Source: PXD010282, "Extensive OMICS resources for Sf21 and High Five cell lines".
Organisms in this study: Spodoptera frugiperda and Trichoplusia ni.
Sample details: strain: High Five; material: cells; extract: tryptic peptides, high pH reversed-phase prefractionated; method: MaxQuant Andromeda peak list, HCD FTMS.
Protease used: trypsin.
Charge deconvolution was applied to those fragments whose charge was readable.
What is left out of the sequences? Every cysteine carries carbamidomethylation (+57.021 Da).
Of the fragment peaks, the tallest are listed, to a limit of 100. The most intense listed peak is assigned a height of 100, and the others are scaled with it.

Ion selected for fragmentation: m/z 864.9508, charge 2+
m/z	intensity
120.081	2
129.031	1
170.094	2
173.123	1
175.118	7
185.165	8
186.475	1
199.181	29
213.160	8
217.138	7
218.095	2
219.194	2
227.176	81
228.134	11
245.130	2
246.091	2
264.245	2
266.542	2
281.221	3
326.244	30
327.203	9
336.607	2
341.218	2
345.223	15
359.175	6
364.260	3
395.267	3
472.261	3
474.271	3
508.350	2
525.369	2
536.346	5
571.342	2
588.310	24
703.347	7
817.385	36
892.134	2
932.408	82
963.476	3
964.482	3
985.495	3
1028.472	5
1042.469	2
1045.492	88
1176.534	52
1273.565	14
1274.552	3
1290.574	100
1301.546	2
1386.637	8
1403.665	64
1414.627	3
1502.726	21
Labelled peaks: 175.118 y1 +R; 345.223 y3 +GI; 474.271 y4 +E; 588.310 y5 +N; 703.347 y6 +D; 817.385 y7 +N; 932.408 y8 +D; 1045.492 y9 +I; 1176.534 y10 +M; 1290.574 y11 +N; 1403.665 y12 +L; 1502.726 y13 +V; 227.176 b2 +LL; 326.244 b3 +V; 1028.472 y9-NH3; 1386.637 y12-NH3; 536.346 b5-NH3; 199.181 a2; 185.165 int LV-CO; 213.160 int LV; 217.138 int MI-CO; 218.095 int NM-CO; 228.134 int LN; 245.130 int MI; 246.091 int NM; 327.203 int VLN; 359.175 int LNM; 472.261 int LNMI
First choice: LLVLNMIDNDNEGIR
Confidence in the match: 99%
Other candidates: none found
Mods: none | Theoretical neutral mass: 1727.8876 Da | Precursor error: -0.3 ppm | Explained intensity: 91% | Backbone bonds with an ion: 12 of 14 | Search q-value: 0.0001 | Observed mass: 1727.887 Da | Order taken from the database: G13-I14